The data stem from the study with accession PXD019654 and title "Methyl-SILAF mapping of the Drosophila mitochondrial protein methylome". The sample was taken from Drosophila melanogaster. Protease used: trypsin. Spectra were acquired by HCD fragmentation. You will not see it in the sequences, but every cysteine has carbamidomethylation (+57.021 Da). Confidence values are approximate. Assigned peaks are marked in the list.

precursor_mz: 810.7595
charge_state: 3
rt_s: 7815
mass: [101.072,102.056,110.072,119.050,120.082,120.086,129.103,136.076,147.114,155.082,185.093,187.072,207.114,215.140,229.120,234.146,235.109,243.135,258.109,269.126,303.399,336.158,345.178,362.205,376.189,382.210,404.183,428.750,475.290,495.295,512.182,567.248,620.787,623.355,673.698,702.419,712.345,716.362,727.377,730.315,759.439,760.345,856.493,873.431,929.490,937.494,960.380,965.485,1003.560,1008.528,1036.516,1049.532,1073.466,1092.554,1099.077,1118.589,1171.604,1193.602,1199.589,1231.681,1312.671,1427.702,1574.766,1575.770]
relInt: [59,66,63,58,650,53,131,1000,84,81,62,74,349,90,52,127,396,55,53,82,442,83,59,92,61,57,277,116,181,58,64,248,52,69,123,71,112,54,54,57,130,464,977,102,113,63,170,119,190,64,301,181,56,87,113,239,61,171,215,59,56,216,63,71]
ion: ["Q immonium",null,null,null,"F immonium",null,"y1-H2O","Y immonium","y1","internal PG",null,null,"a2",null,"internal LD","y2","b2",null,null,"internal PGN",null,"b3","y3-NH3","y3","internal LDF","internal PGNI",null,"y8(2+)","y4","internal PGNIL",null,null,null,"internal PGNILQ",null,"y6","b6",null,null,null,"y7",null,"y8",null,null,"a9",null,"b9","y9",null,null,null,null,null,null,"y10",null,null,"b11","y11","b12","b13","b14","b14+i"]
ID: YATYGRPGVAYLDFPGNILQSK [0.99]
Modified residues: none; Formula: C113H168N28O32; Theoretical neutral mass: 2429.2379 Da; Precursor mass error: +7.7 ppm; Taxon: Drosophila melanogaster; Order not fixed by the main ion series: Y1-A2, Y4-R6, P7-V9, A10-Y11, N17-I18